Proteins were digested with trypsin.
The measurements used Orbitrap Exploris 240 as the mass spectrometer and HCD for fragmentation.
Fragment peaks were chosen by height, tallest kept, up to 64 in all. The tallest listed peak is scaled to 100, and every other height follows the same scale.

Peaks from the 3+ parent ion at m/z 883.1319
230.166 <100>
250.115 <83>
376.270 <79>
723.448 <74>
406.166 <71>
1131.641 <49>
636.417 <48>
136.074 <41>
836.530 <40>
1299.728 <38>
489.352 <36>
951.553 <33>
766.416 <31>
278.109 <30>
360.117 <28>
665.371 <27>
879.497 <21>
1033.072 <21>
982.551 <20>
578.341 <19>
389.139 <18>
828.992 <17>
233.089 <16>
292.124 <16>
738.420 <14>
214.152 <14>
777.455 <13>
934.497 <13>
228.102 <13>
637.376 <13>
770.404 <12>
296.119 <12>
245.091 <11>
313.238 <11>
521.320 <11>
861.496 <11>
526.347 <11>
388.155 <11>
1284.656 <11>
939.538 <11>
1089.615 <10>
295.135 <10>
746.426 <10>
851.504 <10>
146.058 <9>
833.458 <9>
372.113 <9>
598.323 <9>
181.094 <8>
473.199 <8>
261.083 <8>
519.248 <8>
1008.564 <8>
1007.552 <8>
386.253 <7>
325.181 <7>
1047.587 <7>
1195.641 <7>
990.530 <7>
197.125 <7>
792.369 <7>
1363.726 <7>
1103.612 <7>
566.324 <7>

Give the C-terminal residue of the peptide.
Lysine (K)

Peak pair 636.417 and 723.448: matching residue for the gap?
Here the gap is 87.031, a match for serine (S) with its residue mass of 87.032.

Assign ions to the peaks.
376.270 is y1 +K[TMT6plex] | 489.352 is y2 +I | 636.417 is y3 +F | 723.448 is y4 +S | 836.530 is y5 +L | 951.553 is y6 +D | 1195.641 is y8 +PM[Oxidation] | 598.323 is y8²⁺ | 1363.726 is y10 +PA | 278.109 is b2 +NY | 406.166 is b3 +Q | 519.248 is b4 +L | 1284.656 is b9 | 1131.641 is y8-CH4SO | 566.324 is y8-CH4SO²⁺ | 1299.728 is y10-CH4SO | 261.083 is b2-NH3 | 388.155 is b3-H2O | 389.139 is b3-NH3 | 250.115 is a2 | 245.091 is int(PM[Oxidation]) | 292.124 is int(YQ) | 360.117 is int(PM[Oxidation]D) | 473.199 is int(PM[Oxidation]DL) | 521.320 is int(YK[TMT6plex]) | 526.347 is int(K[TMT6plex]PA) | 578.341 is int(GYK[TMT6plex]) | 665.371 is int(SGYK[TMT6plex]) | 136.074 is Imm-Y | 230.166 is cleaved tag

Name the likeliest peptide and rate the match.
NYQLTSGYK[TMT6plex]PAPM[Oxidation]DLSFIK[TMT6plex]
Confidence: secure, 98%

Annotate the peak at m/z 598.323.
You are looking at y8²⁺ at m/z 598.323, which corresponds to the last 8 residues (PMDLSFIK), charge 2+.

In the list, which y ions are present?
y1, y2, y3, y4, y5, y6, y8 and y10.

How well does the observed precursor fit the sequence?
m/z calculated: 883.1450. Resulting error: -14.9 ppm.